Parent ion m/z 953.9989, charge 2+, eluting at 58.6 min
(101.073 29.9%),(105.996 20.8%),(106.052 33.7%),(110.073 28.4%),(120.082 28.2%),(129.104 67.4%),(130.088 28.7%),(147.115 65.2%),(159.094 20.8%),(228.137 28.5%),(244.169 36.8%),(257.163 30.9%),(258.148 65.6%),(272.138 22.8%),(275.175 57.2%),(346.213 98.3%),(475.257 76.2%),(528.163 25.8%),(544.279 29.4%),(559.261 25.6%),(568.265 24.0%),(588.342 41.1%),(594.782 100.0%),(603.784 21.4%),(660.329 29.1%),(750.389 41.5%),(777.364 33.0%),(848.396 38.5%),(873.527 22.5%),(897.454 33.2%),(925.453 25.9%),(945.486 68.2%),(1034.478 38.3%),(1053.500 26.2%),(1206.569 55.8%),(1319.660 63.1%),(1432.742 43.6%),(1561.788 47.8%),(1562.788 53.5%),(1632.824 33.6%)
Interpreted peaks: {"y1 +K": 147.12, "y2 +Q": 275.18, "y3 +A": 346.21, "y4 +E": 475.26, "y5 +I": 588.34, "b2 +RD": 272.14, "b6": 777.36, "b7 +A": 848.40, "b8 +W": 1034.48, "b9++ +T": 568.27, "b10 +A": 1206.57, "b10++": 603.78, "b11 +L": 1319.66, "b11++": 660.33, "b12 +I": 1432.74, "b13 +E": 1561.79, "b14 +A": 1632.82, "y1-H2O": 129.10, "y1-NH3": 130.09, "y2-H2O": 257.16, "y2-NH3": 258.15, "b9-H2O++": 559.26, "b10-H2O++": 594.78, "prec-NH3++": 945.49, "Imm-Q": 101.07, "Imm-W": 159.09, "b13 M+1": 1562.79}
First choice: RDNYVEAWTALIEAQK (99%)
PTMs: none
Mass error: +13.0 ppm
Bond coverage: 11 of 15
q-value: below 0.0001
Precursor neutral mass: 1905.983 Da

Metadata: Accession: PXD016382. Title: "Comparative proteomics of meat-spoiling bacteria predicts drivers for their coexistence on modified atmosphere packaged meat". Recorded for this sample: material: bacterial cells; medium: meat simulation medium; time: exponential growth phase. The protein sample was treated with trypsin for digestion. Fragmentation by HCD; spectra measured on Q Exactive HF-X.